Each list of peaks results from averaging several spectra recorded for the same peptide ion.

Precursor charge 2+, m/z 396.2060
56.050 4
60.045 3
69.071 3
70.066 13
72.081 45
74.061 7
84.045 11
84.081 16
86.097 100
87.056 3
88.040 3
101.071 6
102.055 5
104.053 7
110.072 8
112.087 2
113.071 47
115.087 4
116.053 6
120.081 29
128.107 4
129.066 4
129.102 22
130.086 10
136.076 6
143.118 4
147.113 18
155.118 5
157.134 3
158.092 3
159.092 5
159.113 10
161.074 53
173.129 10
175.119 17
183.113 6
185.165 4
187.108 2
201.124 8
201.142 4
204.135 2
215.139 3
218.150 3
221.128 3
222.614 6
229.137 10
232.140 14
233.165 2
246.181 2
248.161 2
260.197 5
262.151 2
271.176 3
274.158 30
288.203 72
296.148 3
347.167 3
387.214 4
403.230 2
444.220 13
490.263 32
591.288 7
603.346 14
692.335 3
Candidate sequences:
  VTFPDGR (prob. 99%)
Modified residues: none
Chemical formula: C35H54N10O11
Taxon: Escherichia coli
Fragment assignments: 70.066 -> immonium P | 72.081 -> immonium V | 74.061 -> immonium T | 88.040 -> immonium D | 112.087 -> immonium R-NH3 | 120.081 -> immonium F | 158.092 -> y1-NH3 | 173.129 -> a2 | 175.119 -> y1 | 183.113 -> b2-H2O | 201.124 -> b2 | 222.614 -> y4 2+ | 232.140 -> y2 | 296.148 -> y5 2+ | 347.167 -> y3 | 444.220 -> y4 | 591.288 -> y5 | 692.335 -> y6

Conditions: Origin (species): Escherichia coli. Fragmentation = HCD.